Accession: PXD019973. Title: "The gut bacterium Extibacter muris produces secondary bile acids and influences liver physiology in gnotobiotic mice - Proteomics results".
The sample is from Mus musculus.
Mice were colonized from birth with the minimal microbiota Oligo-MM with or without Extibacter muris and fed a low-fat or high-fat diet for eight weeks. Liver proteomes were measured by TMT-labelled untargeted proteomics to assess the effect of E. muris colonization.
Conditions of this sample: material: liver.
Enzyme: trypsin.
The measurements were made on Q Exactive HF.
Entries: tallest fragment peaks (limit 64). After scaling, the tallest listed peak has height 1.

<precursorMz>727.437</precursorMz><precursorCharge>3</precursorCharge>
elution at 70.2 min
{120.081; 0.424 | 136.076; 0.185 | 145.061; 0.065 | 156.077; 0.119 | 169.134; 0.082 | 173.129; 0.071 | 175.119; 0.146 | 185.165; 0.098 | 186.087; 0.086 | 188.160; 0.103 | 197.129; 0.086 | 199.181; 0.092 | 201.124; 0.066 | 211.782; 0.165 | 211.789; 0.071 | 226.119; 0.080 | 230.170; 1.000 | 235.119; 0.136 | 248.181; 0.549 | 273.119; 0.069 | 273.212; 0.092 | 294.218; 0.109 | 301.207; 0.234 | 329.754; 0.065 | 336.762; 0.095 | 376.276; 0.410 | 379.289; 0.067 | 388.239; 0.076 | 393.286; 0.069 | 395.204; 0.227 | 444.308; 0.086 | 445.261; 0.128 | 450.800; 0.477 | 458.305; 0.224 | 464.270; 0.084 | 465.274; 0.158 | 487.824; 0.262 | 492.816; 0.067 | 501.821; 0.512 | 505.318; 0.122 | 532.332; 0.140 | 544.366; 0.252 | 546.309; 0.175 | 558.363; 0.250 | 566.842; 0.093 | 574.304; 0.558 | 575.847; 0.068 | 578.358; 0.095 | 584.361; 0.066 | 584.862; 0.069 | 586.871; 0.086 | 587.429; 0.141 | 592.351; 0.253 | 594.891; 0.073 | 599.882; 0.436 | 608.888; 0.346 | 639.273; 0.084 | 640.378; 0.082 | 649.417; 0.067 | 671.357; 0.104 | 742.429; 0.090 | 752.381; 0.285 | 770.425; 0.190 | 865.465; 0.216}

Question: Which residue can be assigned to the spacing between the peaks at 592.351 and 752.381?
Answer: That is a gap of 160.030, so it matches cysteine (C) with carbamidomethylation (residue mass 160.031).

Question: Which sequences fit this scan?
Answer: (+229.16)-K(+229.16)ITNSLTVLC(+57.02)SEK(+229.16) (prob. 99%)

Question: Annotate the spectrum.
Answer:
m/z 230.170: whole tag
m/z 294.218: b1++
m/z 376.276: y1+
m/z 458.305: b4++
m/z 492.816: b5-H2O++
m/z 501.821: b5++
m/z 505.318: y2+
m/z 558.363: b6++
m/z 587.429: b1+
m/z 592.351: y3+
m/z 599.882: b7-H2O++
m/z 608.888: b7++
m/z 649.417: b8-H2O++
m/z 752.381: y4+
m/z 865.465: y5+

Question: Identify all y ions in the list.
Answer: y1, y2, y3, y4 and y5.